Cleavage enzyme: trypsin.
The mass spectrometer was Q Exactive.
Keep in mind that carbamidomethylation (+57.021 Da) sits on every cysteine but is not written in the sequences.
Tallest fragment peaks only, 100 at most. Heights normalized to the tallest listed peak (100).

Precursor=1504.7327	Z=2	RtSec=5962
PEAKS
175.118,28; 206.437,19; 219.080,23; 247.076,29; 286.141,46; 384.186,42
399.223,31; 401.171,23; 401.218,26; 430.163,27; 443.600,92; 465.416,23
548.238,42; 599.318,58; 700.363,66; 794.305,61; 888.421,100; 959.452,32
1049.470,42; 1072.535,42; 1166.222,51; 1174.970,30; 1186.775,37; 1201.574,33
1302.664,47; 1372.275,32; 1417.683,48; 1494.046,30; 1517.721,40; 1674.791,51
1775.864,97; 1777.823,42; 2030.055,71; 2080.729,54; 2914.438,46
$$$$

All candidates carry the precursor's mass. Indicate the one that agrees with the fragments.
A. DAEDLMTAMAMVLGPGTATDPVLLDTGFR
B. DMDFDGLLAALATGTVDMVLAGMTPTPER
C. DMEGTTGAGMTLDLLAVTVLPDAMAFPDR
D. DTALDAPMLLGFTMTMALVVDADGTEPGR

B, namely DMDFDGLLAALATGTVDMVLAGMTPTPER.

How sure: confident, 99%
Marked peaks: 175.12 (y1), 401.22 (y3), 599.32 (y5), 700.36 (y6), 888.42 (y8), 959.45 (y9), 1072.54 (y10), 1302.66 (y12), 1417.68 (y13), 1674.79 (y16), 1775.86 (y17), 247.08 (b2), 794.31 (b7), 1049.47 (b10), 384.19 (y3-NH3), 219.08 (a2), 286.14 (int. DGL), 399.22 (int. DGLL)